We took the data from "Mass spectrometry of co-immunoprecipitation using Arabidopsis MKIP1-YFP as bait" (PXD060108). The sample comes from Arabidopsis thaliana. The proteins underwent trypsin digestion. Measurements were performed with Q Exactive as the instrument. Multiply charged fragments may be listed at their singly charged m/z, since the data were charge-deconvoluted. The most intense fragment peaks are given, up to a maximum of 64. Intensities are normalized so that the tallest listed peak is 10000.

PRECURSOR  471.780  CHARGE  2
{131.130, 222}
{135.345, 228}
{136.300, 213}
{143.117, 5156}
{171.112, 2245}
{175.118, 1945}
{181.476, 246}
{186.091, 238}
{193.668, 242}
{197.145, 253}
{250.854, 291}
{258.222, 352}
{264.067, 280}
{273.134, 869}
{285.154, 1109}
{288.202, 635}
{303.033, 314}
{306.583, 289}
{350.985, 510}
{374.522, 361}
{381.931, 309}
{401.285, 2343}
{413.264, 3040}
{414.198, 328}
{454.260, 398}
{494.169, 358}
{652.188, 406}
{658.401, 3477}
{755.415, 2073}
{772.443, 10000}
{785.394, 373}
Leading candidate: GINWALIR
Estimated confidence: secure, 98%
Mods: none | Elemental formula: C44H71N13O10 | Intensity explained: 74% | Bond coverage: 5 of 7 | Observed mass: 941.545 Da | Residues whose order the peaks leave open: G1-I2, W4-A5
Peak identities: 175.12 [y1]; 288.20 [y2]; 401.29 [y3]; 658.40 [y5]; 772.44 [y6]; 171.11 [b2]; 285.15 [b3]; 755.42 [y6-NH3]; 143.12 [a2]